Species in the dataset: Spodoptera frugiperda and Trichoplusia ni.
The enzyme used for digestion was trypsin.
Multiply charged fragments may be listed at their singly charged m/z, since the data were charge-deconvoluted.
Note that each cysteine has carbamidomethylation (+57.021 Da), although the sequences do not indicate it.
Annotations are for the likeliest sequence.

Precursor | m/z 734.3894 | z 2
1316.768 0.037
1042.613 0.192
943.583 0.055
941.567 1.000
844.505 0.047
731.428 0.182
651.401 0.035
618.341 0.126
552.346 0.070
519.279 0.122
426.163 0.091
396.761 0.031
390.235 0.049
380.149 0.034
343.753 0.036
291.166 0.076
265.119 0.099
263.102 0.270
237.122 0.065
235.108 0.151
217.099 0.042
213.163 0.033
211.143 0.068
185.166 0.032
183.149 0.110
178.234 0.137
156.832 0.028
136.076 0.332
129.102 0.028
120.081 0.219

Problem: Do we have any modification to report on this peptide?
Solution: The answer is no.

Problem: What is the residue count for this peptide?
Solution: Residue count: 13.

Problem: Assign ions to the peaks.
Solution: 291.166 y3, 390.235 y4, 519.279 y5, 618.341 y6, 731.428 y7, 844.505 y8, 941.567 y9, 1042.613 y10, 263.102 b2, 426.163 b3, 129.102 y1-H2O, 235.108 a2, 183.149 int. PI-CO, 211.143 int. PI, 237.122 int. YT-CO, 265.119 int. YT, 120.081 imm F, 136.076 imm Y

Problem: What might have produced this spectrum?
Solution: FDYTPILVEVGSK - secure, 99%

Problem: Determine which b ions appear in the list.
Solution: b2 and b3.

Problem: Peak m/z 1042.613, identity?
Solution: Identity of m/z 1042.613: y10 - the last 10 residues (TPILVEVGSK), charge 1+.